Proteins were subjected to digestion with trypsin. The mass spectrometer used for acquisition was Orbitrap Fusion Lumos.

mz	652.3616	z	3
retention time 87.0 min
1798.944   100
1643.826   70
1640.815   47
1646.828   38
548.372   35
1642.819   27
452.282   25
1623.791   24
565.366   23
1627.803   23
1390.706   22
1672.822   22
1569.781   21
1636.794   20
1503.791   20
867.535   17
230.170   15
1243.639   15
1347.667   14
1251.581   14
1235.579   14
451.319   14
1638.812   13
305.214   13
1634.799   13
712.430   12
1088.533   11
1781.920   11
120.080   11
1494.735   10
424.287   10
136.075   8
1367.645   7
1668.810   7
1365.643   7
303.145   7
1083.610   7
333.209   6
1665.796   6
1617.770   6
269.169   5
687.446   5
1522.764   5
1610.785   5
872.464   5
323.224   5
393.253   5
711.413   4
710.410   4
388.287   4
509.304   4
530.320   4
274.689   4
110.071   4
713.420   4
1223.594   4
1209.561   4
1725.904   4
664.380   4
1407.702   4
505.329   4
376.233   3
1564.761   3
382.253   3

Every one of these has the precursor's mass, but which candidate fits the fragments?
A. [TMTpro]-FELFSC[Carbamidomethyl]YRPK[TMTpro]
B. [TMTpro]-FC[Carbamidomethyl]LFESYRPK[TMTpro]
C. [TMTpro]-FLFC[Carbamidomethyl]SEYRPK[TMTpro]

The answer is C. Ion types: b and y; matched: 9 for A, 11 for B and 14 for C.

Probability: 99%
Fragment ions: 451.32 y1, 548.37 y2, 274.69 y2++, 867.54 y4, 1083.61 y6, 1243.64 y7, 1390.71 y8, 1503.79 y9, 452.28 b1, 565.37 b2, 712.43 b3, 872.46 b4, 1088.53 b6, 1407.70 b8, 687.45 y3-NH3, 424.29 a1, 120.08 imm F, 136.08 imm Y, 305.21 whole tag